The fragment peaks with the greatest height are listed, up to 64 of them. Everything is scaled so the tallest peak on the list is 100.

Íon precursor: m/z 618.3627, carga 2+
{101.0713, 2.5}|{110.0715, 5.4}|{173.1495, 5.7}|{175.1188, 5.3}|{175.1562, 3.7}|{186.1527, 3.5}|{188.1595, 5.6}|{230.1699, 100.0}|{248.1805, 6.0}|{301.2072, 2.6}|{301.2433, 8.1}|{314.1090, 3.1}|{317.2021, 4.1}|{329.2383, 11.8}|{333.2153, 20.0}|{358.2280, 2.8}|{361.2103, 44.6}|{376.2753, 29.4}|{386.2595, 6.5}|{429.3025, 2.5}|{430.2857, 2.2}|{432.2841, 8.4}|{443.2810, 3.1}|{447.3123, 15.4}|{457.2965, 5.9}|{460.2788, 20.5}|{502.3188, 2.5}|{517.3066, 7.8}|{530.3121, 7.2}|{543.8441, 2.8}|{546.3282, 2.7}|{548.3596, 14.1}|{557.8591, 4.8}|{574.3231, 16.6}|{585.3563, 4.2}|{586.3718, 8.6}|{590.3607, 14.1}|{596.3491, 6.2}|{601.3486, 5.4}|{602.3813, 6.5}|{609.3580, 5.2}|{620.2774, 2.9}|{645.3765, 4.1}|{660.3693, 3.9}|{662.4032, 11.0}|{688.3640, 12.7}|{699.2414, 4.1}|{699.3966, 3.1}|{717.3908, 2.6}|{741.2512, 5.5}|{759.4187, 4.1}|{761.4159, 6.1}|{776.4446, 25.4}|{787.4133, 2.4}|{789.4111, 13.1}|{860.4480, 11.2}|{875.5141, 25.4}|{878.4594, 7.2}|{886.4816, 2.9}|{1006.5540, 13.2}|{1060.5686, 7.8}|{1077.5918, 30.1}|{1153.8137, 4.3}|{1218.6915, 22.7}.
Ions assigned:
| m/z | ion |
|---|---|
| 376.2753 | y1 +K[TMT6plex] |
| 447.3123 | y2 +A |
| 548.3596 | y3 +T |
| 662.4032 | y4 +N |
| 776.4446 | y5 +N |
| 875.5141 | y6 +V |
| 361.2103 | b1 +[TMT6plex]-M |
| 460.2788 | b2 +V |
| 574.3231 | b3 +N |
| 688.3640 | b4 +N |
| 789.4111 | b5 +T |
| 860.4480 | b6 +A |
| 429.3025 | y2-H2O |
| 430.2857 | y2-NH3 |
| 645.3765 | y4-NH3 |
| 759.4187 | y5-NH3 |
| 333.2153 | a1 |
| 432.2841 | a2 |
| 546.3282 | a3 |
| 660.3693 | a4 |
| 761.4159 | a5 |
| 609.3580 | prec-H2O(2+) |
| 230.1699 | tag ion |
Call: [TMT6plex]-MVNNTAK[TMT6plex] (confidence 99%)
Elemental formula: C47[13C]8H96N12[15N]2O15S; Calculated monoisotopic mass: 1234.7109 Da; Explained intensity: 60%; Cleavages seen: 6 of 6; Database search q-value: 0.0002; Observed mass: 1234.711 Da; Stretches of unproven order: none

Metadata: The sample was obtained from Staphylococcus aureus. Digested with trypsin. Instrument used: Q Exactive.